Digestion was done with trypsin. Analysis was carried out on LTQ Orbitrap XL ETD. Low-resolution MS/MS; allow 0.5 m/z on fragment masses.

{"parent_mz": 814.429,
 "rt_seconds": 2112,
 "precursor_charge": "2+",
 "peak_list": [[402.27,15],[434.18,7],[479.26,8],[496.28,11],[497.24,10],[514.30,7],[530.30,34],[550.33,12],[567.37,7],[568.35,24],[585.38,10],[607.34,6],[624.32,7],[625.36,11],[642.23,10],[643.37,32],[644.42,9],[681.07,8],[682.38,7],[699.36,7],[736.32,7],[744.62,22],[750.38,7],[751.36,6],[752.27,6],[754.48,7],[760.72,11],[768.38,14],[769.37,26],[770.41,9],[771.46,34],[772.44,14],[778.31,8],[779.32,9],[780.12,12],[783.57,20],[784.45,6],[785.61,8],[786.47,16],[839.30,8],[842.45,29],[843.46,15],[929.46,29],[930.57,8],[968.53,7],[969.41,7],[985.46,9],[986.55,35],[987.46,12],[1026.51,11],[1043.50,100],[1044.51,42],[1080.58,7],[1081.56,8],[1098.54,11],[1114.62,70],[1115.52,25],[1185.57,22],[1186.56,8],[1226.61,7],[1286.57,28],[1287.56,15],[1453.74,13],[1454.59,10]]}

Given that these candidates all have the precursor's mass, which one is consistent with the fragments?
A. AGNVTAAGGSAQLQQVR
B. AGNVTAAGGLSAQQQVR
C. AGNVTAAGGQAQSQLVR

Option A: AGNVTAAGGSAQLQQVR. The matched b and y ions number 22 for A, 18 for B and 15 for C.

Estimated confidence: near certain, 99%
Matched peaks: y3 = 402.27 | b6-18 = 496.28 | b6 = 514.30 | y4 = 530.30 | b7-18 = 567.37 | b7-17 = 568.35 | b7 = 585.38 | b8-18 = 624.32 | y5-18 or b8-17 = 625.36 | b8 = 642.23 | y5 = 643.37 | y5 iso1 = 644.42 | b9-17 = 682.38 | b9 = 699.36 | y15(2+) = 750.38 | y6-17 = 754.48 | b10-18 = 768.38 | b10-17 = 769.37 | b10-17 iso1 = 770.41 | y6 = 771.46 | y6 iso1 = 772.44 | b10 = 786.47 | b11-18 = 839.30 | y7 = 842.45 | y7 iso1 = 843.46 | y8 = 929.46 | y8 iso1 = 930.57 | b12 = 985.46 | y9 = 986.55 | y9 iso1 = 987.46 | y10-17 = 1026.51 | y10 = 1043.50 | y10 iso1 = 1044.51 | b13-18 = 1080.58 | b13-17 = 1081.56 | b13 = 1098.54 | y11 = 1114.62 | y11 iso1 = 1115.52 | y12 = 1185.57 | y12 iso1 = 1186.56 | b14 = 1226.61 | y13 = 1286.57 | y13 iso1 = 1287.56 | b16 = 1453.74 | b16 iso1 = 1454.59